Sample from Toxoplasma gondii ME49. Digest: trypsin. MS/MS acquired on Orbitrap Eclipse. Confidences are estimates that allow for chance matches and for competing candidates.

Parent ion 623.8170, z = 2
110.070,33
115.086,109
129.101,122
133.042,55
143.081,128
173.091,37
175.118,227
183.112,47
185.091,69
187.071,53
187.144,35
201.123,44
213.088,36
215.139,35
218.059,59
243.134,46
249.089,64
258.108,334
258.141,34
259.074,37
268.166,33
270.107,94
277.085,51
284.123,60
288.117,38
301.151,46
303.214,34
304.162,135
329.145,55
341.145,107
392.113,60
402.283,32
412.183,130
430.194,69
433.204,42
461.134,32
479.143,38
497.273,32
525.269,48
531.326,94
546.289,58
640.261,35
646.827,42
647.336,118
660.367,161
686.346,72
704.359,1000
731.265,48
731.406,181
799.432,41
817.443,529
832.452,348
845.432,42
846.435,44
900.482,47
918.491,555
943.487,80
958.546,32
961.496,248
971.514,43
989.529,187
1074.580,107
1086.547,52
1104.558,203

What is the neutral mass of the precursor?
First m/z − 1.00728, then × 2: 1245.619 Da.

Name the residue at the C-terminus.
It is arginine (R).

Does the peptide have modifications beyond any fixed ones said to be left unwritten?
No.

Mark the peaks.
y1 +R (175.12), y2 +E (304.16), y3 +E (433.20), y4 +L (546.29), y5 +T (647.34), y6 +G (704.36), y7 +I (817.44), y8 +T (918.49), y9 +A (989.53), y10 +D (1104.56), b2 +AA (143.08), b3 +D (258.11), b4 +A (329.15), b5 +T (430.19), y6-H2O (686.35), y7-H2O (799.43), y8-H2O (900.48), y9-H2O (971.51), y10-H2O (1086.55), b5-H2O (412.18), b6-H2O (525.27), a2 (115.09), a4 (301.15), internal AT (173.09), internal AD (187.07), internal TI-CO (187.14), internal TI (215.14), internal LE (243.13), internal DAT-H2O (270.11), internal DAT (288.12)

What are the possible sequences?
AADATIGTLEER, 0.99

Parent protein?
Uncharacterized protein (TGME49_253810, S8GT82), residues 924 to 935.